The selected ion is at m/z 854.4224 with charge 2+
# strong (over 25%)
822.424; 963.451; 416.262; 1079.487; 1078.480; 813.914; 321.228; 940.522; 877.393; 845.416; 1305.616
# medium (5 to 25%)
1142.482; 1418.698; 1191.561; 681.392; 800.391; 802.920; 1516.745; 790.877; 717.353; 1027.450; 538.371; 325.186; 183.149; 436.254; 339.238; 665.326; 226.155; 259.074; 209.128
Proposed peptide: KPLNIDYM[Oxidation]GEDQLR
ID confidence: probable, 90%
Competing matches: none found
Modifications: oxidation on M8
Molecular formula: C73H118N20O25S
Calculated monoisotopic mass: 1706.8298 Da
Precursor mass error: +0.3 ppm
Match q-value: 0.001
Source protein: Troponin T, slow skeletal muscle (Tnnt1, O88346)
Residues: 191-204
Species: Mus musculus
Precursor neutral mass: 1706.830 Da
Order not fixed by the main ion series: K1-P2, N4-I5, Y7-M8, G9-D11, Q12-R14
Identified fragments: prec-CH4SO++ 822.424, y8-CH4SO 963.451, y3 416.262, y9-CH4SO isotope 1079.487, y9-CH4SO 1078.480, b3-H2O 321.228, prec-H2O++ 845.416, y11-CH4SO 1305.616, y9 1142.482, y12-CH4SO 1418.698, y10-CH4SO 1191.561, b6 681.392, y7-CH4SO 800.391, y6 717.353, y8 1027.450, internal PLN 325.186, b4-NH3 436.254, b3 339.238, b2 226.155, b2-NH3 209.128

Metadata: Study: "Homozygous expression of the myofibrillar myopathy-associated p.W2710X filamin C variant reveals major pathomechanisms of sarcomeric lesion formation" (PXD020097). Sample organism: Mus musculus. Experimental condition: material: soleus muscle fiber sarcoplasm, laser-microdissected; extract: tryptic digest. Protein cleavage by trypsin. Measurements were performed with Q Exactive as the instrument.